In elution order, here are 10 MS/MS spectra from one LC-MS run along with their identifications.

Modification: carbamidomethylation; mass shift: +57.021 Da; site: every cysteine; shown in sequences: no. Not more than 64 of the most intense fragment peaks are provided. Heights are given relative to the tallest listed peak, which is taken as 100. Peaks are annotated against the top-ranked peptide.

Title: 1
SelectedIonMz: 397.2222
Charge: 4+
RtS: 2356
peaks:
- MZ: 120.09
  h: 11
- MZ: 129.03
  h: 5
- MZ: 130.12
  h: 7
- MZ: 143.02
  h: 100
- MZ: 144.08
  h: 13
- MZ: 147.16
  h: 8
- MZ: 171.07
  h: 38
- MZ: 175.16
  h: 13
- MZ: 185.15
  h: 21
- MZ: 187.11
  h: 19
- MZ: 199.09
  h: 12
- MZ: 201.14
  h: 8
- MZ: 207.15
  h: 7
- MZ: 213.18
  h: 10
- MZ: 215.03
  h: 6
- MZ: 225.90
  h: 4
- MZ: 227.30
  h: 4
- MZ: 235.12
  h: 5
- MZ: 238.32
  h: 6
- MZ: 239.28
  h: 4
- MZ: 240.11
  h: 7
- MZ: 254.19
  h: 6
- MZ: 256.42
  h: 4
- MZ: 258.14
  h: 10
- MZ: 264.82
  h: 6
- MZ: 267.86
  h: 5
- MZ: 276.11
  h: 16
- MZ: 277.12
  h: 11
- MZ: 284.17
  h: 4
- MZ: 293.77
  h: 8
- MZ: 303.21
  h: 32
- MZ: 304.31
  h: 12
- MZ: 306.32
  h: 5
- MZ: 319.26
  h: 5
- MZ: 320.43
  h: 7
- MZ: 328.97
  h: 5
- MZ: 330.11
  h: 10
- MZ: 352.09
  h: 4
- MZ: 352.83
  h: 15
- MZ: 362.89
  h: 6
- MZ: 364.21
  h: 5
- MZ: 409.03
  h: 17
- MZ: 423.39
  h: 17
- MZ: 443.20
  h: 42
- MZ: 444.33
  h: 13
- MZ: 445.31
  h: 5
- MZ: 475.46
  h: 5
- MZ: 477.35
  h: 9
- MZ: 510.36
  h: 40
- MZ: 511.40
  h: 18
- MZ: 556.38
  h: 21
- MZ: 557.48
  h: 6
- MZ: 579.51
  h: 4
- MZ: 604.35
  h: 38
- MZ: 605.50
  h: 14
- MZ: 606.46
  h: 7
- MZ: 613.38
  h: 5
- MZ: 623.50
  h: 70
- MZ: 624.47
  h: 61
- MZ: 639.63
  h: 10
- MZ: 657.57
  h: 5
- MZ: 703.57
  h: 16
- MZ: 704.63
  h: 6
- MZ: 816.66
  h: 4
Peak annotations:
| m/z | ion |
|---|---|
| 175.16 | y1 |
| 254.19 | b2-NH3 |
| 303.21 | y2 |
| 409.03 | y7(2+) |
| 443.20 | b4 |
| 444.33 | b4+i |
| 556.38 | b5 or b10(2+) |
| 604.35 | y5 |
| 605.50 | y5+i |
Sequence: NRGDLTILVEGDKR
Match confidence: 0.99

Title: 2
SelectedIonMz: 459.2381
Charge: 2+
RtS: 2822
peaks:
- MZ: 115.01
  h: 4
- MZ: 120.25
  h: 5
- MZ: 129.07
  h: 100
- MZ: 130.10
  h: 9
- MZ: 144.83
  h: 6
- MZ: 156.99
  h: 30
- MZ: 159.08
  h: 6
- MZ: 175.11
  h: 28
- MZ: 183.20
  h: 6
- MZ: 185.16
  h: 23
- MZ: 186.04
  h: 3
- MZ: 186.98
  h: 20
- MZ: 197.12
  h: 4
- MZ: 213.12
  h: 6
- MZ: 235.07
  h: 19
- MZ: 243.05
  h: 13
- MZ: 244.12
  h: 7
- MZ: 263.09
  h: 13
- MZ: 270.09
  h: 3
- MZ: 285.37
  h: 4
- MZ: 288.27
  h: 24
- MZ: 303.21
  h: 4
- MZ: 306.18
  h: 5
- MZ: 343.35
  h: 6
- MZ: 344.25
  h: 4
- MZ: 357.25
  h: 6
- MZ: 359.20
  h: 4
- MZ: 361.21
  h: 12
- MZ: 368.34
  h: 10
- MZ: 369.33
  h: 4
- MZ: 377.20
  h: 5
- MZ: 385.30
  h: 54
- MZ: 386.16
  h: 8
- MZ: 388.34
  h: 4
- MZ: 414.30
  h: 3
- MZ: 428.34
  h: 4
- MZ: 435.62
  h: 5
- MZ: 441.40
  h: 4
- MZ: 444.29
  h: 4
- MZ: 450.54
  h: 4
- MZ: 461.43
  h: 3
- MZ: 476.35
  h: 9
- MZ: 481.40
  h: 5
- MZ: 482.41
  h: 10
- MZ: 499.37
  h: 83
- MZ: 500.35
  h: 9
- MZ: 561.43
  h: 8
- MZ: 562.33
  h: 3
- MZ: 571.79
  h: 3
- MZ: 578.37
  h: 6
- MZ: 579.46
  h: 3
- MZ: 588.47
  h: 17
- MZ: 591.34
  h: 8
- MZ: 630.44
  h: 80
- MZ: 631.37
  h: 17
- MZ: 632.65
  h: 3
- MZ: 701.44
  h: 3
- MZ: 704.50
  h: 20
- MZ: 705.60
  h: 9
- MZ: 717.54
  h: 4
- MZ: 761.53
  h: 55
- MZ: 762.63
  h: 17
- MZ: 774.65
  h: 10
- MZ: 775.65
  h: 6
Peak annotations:
| m/z | ion |
|---|---|
| 129.07 | a2 |
| 156.99 | b2 |
| 175.11 | y1 |
| 288.27 | y2 or b3 |
| 368.34 | y3-NH3 |
| 369.33 | y3-NH3+i |
| 385.30 | y3 |
| 386.16 | y3+i |
| 482.41 | y4-NH3 |
| 499.37 | y4 |
| 500.35 | y4+i |
| 630.44 | y5 |
| 631.37 | y5+i |
| 761.53 | y6 |
| 762.63 | y6+i |
Sequence: GVMMNPLR
Match confidence: 0.99

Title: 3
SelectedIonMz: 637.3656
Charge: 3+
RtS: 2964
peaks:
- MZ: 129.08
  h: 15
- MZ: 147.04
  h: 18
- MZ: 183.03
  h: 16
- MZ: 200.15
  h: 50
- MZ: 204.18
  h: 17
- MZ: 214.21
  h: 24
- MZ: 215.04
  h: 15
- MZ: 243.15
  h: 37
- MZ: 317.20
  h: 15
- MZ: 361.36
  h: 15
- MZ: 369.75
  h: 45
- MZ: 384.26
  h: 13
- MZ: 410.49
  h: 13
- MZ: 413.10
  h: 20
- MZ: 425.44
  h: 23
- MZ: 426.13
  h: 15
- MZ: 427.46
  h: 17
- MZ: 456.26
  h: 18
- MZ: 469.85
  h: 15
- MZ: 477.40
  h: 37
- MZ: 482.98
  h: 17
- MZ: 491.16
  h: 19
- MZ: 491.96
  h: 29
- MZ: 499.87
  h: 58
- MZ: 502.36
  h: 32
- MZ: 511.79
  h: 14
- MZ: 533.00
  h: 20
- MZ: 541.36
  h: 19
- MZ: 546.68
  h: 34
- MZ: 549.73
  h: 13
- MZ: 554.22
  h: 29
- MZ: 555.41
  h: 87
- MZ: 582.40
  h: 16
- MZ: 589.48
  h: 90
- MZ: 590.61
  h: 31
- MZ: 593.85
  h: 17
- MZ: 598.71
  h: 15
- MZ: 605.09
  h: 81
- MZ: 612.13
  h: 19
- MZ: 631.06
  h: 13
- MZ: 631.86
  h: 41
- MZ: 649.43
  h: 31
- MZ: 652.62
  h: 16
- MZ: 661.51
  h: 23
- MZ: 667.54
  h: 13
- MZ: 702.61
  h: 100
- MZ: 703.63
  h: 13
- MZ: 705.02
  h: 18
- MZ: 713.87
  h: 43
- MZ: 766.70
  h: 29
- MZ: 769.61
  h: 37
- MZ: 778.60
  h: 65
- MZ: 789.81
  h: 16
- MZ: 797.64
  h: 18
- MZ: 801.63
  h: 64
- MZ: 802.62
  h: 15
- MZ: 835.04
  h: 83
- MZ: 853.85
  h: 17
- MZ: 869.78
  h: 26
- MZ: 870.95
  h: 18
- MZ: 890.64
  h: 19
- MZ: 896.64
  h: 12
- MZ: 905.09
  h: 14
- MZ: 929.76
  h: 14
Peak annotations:
| m/z | ion |
|---|---|
| 147.04 | y1 |
| 204.18 | y2 |
| 214.21 | b2 |
| 317.20 | y3 |
| 427.46 | b8(2+) or y4-H2O |
| 502.36 | y5 |
| 555.41 | b11(2+) |
| 589.48 | y6 |
| 590.61 | y6+i |
| 605.09 | b12(2+) |
| 652.62 | b13-H2O(2+) |
| 661.51 | b13(2+) |
| 667.54 | b6 |
| 702.61 | y7 |
| 703.63 | y7+i |
| 705.02 | b14(2+) |
| 766.70 | b7 |
| 797.64 | b16(2+) |
| 801.63 | y8 |
| 802.62 | y8+i |
| 929.76 | y9 |
Sequence: GRPKDLVSGAQVLSGQLGK
Match confidence: 0.99

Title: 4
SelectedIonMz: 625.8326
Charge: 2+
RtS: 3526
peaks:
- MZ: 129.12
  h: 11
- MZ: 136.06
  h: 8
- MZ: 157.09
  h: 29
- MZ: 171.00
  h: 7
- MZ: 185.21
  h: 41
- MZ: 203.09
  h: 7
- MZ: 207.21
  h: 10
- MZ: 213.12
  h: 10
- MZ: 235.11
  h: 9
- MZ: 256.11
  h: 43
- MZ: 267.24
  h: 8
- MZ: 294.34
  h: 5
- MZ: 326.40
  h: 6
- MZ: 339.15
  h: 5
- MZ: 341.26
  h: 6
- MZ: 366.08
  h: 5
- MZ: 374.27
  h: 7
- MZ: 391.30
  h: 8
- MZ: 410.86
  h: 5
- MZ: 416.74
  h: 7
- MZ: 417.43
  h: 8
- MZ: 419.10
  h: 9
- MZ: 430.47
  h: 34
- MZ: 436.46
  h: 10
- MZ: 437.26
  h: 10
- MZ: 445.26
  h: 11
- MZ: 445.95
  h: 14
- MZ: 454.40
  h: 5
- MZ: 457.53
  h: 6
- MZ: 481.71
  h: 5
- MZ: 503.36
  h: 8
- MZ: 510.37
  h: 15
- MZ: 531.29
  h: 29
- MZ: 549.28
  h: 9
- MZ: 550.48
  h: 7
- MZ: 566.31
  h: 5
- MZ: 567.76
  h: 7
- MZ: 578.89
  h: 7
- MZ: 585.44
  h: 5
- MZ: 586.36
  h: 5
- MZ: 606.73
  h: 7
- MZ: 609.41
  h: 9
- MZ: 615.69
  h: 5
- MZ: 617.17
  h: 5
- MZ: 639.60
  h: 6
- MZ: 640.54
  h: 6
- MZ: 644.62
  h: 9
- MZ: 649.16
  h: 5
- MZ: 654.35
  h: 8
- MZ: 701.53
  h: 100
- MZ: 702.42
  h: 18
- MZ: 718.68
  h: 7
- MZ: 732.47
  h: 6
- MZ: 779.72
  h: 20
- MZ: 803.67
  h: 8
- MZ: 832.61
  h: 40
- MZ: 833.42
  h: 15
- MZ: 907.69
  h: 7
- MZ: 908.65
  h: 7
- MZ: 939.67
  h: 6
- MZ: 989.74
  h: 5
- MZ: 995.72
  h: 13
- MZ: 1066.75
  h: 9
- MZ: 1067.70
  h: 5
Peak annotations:
| m/z | ion |
|---|---|
| 157.09 | a2 or y1-H2O |
| 185.21 | b2 |
| 256.11 | b3 |
| 391.30 | a4 |
| 419.10 | b4 |
| 430.47 | y4 |
| 531.29 | y5 |
| 644.62 | y6 |
| 701.53 | y7 |
| 803.67 | b8-H2O |
| 832.61 | y8 |
| 833.42 | y8+i |
| 995.72 | y9 |
| 1066.75 | y10 |
| 1067.70 | y10+i |
Sequence: ALAYMGLTPGTR
Match confidence: 0.99

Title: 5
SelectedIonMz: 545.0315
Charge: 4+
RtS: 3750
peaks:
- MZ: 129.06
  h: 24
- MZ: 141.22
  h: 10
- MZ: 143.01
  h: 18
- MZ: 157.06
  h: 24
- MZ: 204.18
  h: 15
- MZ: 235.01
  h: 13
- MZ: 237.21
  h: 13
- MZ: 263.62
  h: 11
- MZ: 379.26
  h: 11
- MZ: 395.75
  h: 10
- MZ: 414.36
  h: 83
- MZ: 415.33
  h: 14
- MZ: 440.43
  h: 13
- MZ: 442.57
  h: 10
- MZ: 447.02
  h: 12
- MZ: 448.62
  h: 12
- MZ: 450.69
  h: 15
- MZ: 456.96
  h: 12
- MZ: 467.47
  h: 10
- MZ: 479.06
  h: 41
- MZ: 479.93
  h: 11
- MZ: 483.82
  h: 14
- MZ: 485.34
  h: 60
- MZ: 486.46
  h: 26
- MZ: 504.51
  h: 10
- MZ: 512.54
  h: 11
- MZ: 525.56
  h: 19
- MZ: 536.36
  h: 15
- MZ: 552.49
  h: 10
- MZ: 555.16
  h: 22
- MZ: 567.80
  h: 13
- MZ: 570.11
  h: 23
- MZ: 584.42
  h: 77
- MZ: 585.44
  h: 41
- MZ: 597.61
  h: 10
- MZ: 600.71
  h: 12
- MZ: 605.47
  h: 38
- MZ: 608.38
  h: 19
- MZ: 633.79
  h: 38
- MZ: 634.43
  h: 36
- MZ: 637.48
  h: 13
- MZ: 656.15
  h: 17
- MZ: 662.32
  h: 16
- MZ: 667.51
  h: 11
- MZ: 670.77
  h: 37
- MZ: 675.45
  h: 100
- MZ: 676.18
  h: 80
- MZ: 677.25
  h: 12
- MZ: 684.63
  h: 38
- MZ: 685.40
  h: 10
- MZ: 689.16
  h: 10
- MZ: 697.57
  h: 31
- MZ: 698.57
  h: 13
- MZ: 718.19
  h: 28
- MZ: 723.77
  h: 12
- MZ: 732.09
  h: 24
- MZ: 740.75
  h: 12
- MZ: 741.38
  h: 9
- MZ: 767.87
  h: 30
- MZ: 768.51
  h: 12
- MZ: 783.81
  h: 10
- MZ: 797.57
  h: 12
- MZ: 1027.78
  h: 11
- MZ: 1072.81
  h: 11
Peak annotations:
| m/z | ion |
|---|---|
| 129.06 | y1-H2O |
| 204.18 | y2 |
| 414.36 | y4 |
| 415.33 | y4+i |
| 447.02 | b8(2+) |
| 485.34 | y5 |
| 486.46 | y5+i |
| 512.54 | b9(2+) |
| 584.42 | y6 |
| 605.47 | b11(2+) |
| 633.79 | b12(2+) |
| 675.45 | b13-H2O(2+) |
| 684.63 | b13(2+) |
| 697.57 | y7 |
| 698.57 | y7+i |
| 732.09 | b14-H2O(2+) |
| 740.75 | b14(2+) |
| 797.57 | b15(2+) |
Sequence: DAHERPEGMDAGTLIVAPLGK
Match confidence: 0.99

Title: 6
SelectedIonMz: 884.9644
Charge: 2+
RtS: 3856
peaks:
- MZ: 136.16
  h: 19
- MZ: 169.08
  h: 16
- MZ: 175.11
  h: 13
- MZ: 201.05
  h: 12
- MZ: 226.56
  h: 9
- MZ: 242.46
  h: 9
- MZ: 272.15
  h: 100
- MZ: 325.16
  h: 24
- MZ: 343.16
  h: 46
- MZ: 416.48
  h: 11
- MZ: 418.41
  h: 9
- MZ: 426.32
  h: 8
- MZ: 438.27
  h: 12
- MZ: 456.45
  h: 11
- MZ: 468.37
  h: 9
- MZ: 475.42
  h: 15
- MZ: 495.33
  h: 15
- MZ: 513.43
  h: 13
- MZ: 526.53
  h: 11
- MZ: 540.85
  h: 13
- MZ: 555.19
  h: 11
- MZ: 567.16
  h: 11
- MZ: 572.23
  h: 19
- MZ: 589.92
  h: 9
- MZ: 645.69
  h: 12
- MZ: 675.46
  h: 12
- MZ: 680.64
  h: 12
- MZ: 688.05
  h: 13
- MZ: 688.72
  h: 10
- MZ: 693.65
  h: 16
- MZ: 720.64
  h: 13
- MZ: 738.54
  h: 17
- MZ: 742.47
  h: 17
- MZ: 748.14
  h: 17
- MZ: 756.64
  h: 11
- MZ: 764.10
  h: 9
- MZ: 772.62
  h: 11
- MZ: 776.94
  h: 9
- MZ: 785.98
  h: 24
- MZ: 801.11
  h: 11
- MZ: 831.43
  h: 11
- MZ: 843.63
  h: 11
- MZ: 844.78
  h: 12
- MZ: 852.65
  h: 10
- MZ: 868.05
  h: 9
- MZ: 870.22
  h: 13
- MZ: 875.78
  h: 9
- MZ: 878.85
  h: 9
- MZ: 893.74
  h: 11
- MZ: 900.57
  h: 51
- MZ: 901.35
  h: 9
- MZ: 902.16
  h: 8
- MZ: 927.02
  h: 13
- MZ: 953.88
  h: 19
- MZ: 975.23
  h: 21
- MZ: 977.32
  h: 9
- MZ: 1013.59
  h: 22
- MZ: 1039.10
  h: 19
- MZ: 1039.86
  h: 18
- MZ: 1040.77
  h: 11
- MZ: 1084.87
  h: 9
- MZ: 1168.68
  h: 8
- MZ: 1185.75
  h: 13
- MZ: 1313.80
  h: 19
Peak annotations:
| m/z | ion |
|---|---|
| 175.11 | y1 |
| 201.05 | a2 |
| 272.15 | y2 |
| 325.16 | b3-H2O |
| 343.16 | b3 |
| 438.27 | b4-H2O |
| 456.45 | b4 |
| 495.33 | b5-H2O |
| 513.43 | b5 |
| 572.23 | y5 |
| 738.54 | b8-H2O |
| 742.47 | y7 |
| 756.64 | b8 |
| 843.63 | y8 |
| 900.57 | y9 |
| 1013.59 | y10 |
| 1168.68 | y12-NH3 |
| 1185.75 | y12 |
| 1313.80 | y14 |
Sequence: EVNLGATAIGTGINADPR
Match confidence: 0.99

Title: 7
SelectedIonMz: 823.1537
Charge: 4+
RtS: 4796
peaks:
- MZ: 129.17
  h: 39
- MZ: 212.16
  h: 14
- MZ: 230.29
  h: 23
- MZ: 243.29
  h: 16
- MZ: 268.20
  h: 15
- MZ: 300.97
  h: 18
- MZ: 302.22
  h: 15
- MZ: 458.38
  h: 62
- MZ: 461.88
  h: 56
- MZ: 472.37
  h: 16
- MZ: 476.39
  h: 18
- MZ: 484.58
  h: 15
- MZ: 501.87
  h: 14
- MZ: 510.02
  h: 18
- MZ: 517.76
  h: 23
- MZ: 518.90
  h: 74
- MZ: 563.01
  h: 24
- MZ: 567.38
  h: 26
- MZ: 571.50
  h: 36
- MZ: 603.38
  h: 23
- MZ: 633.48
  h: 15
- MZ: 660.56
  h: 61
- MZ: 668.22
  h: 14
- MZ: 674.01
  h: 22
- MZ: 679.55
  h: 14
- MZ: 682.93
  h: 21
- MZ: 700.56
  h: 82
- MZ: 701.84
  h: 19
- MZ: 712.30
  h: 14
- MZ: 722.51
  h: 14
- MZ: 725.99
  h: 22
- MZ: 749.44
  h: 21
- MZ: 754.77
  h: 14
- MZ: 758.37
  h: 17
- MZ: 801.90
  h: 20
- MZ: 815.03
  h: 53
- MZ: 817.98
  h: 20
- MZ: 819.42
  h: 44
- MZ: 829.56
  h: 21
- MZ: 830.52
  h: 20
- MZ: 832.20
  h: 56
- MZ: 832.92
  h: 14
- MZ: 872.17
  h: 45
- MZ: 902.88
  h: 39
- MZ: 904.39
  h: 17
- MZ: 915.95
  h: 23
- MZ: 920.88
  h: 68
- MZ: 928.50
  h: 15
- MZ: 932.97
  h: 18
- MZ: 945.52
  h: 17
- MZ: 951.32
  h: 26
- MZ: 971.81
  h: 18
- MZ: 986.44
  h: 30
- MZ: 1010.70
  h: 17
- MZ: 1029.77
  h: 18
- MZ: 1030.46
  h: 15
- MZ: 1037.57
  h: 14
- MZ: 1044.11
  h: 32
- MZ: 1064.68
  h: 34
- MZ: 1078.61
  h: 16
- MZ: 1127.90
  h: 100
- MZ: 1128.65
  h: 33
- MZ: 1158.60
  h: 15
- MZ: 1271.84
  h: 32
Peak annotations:
| m/z | ion |
|---|---|
| 302.22 | b3 |
| 461.88 | b8(2+) |
| 518.90 | b9(2+) |
| 567.38 | b10(2+) |
| 571.50 | y4 |
| 660.56 | b12(2+) |
| 674.01 | b18(3+) |
| 700.56 | y5 |
| 725.99 | b13(2+) |
| 754.77 | b20(3+) |
| 829.56 | y6 |
| 832.20 | b15(2+) |
| 872.17 | y14(2+) |
| 920.88 | y15(2+) |
| 928.50 | y7 |
| 986.44 | y16(2+) |
| 1029.77 | y8 |
| 1127.90 | y19(2+) |
| 1158.60 | y9 |
| 1271.84 | y10 |
Sequence: DGELKELHNPADMPDPMKIETVEEPWIR
Match confidence: 0.99

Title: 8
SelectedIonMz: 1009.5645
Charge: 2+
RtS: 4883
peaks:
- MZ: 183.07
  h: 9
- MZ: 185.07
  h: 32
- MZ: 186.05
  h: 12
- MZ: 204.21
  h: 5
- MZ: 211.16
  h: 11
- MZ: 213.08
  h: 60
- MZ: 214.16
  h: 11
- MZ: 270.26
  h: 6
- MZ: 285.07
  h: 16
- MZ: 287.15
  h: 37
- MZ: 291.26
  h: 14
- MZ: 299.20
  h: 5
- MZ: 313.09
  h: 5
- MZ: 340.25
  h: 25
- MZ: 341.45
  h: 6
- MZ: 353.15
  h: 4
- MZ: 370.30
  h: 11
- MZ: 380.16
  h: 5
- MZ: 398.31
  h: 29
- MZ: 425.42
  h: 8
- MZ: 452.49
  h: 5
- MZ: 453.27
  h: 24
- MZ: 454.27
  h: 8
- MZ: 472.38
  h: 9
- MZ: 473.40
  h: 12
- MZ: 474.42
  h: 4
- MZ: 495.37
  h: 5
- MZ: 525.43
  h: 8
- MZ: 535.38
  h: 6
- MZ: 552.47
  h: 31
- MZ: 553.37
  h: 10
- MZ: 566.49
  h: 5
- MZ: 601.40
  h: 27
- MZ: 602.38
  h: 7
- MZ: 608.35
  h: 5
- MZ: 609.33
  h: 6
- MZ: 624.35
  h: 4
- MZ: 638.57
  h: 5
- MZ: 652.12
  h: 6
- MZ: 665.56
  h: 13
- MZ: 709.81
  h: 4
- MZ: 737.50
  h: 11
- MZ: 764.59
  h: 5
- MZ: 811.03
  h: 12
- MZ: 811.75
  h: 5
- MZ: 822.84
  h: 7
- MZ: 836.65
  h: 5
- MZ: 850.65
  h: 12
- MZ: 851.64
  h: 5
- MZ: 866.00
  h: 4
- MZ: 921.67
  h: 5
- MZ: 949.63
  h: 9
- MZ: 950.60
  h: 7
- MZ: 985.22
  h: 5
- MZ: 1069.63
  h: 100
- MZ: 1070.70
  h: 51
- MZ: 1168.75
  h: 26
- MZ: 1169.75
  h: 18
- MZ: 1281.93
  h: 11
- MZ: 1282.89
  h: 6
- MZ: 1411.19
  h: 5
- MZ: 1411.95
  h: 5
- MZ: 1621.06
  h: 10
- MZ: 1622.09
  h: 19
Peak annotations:
| m/z | ion |
|---|---|
| 185.07 | a2 |
| 204.21 | y2 |
| 213.08 | b2 |
| 270.26 | b3 |
| 291.26 | y3 |
| 370.30 | a4 |
| 380.16 | b4-H2O |
| 398.31 | b4 |
| 495.37 | b5 |
| 535.38 | y11(2+) |
| 601.40 | y7 |
| 602.38 | y7+i |
| 608.35 | b6 |
| 737.50 | b7 |
| 811.03 | y16(2+) |
| 850.65 | b8 |
| 851.64 | b8+i |
| 866.00 | y17-H2O(2+) |
| 921.67 | a9 |
| 949.63 | b9 |
| 1069.63 | y11 |
| 1070.70 | y11+i |
| 1168.75 | y12 |
| 1169.75 | y12+i |
| 1281.93 | y13 |
| 1282.89 | y13+i |
| 1621.06 | y16 |
Sequence: IVGQPLEIVPLEEPAAASGK
Match confidence: 0.99

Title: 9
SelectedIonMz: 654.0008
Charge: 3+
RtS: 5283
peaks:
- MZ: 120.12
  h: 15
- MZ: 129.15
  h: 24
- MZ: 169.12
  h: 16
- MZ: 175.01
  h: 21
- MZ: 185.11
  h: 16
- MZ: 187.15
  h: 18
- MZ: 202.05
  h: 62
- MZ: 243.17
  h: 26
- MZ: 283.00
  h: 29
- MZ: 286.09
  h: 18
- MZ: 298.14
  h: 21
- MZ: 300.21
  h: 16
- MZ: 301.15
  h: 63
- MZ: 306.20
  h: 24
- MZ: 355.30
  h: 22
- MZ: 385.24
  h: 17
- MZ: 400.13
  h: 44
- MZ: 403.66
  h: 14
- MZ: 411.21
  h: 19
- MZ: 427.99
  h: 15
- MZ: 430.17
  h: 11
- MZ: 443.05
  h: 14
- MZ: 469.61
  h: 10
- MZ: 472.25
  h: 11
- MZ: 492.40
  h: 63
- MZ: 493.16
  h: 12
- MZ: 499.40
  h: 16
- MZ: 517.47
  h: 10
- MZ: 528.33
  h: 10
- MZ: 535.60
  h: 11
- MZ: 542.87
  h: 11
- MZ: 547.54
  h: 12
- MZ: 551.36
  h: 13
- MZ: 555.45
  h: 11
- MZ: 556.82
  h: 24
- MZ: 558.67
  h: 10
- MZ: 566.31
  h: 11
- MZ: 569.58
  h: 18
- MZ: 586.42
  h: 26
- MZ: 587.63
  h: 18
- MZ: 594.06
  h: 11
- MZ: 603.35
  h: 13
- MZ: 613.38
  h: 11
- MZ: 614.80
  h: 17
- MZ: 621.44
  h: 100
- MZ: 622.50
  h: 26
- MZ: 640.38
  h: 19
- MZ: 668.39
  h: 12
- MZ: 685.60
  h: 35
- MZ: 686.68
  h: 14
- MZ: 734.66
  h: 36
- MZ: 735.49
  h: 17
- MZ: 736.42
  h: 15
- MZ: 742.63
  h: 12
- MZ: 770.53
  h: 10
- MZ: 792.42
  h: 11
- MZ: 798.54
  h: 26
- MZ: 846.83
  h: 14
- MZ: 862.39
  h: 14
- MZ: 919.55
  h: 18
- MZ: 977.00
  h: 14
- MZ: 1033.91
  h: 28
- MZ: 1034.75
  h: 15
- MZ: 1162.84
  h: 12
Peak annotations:
| m/z | ion |
|---|---|
| 185.11 | b2-NH3 |
| 202.05 | b2 |
| 301.15 | b3 |
| 306.20 | y2 |
| 400.13 | b4 |
| 492.40 | y4 |
| 517.47 | y10(2+) |
| 586.42 | b6 |
| 603.35 | y5-H2O |
| 621.44 | y5 |
| 622.50 | y5+i |
| 668.39 | b7-NH3 |
| 685.60 | b7 |
| 686.68 | b7+i |
| 734.66 | y6 |
| 735.49 | y6+i |
| 798.54 | b8 |
| 862.39 | y7 |
| 919.55 | y8 |
| 1162.84 | y11 |
Sequence: SNVVADVIEGGGQIESVMR
Match confidence: 0.99

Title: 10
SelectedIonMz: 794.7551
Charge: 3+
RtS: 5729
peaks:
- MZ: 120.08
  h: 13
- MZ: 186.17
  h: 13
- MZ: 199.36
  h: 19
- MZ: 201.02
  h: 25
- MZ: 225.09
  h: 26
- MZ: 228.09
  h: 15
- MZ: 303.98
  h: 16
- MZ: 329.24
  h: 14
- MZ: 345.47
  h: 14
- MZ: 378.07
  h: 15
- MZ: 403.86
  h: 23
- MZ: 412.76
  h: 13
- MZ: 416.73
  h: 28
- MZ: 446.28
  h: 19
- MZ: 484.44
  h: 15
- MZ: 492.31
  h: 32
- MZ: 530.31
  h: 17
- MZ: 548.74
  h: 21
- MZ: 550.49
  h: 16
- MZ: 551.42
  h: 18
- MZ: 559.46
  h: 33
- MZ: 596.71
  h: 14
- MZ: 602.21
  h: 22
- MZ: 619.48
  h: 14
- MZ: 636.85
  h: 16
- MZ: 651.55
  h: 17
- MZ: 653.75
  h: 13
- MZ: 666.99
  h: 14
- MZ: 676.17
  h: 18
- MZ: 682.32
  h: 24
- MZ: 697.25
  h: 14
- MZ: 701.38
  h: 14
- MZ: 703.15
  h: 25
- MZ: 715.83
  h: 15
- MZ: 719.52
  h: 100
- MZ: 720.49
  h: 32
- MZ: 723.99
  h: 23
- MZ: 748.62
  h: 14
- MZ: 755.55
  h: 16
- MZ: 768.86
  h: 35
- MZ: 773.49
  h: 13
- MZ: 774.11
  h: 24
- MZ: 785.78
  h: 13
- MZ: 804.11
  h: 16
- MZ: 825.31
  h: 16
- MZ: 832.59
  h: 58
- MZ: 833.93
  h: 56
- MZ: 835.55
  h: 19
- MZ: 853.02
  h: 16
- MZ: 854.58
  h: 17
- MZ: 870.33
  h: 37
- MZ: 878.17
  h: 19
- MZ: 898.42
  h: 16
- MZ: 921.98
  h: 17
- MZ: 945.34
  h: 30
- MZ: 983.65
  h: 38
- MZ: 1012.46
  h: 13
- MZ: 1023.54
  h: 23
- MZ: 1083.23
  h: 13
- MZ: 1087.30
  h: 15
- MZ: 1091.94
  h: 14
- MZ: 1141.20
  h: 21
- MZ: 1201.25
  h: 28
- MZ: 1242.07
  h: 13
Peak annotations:
| m/z | ion |
|---|---|
| 120.08 | imm F |
| 345.47 | y3 |
| 446.28 | y4 |
| 530.31 | b5-H2O |
| 559.46 | y5 |
| 666.99 | b13-H2O(2+) |
| 676.17 | b13(2+) |
| 701.38 | y6-H2O |
| 719.52 | y6 |
| 720.49 | y6+i |
| 832.59 | y7 |
| 835.55 | b8-H2O |
| 945.34 | y8 |
| 1023.54 | b10 |
Sequence: AFTIDHPALGPTESLLCLTGLR
Match confidence: 0.90

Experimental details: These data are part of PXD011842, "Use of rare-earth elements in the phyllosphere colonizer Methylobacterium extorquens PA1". The sample was sourced from Methylorubrum extorquens PA1. The sample: strain: PA1; material: bacterial cells. Digestion protease: trypsin. Spectra were acquired by HCD fragmentation; the instrument was Orbitrap Fusion. Fragment m/z values are accurate only to about 0.5.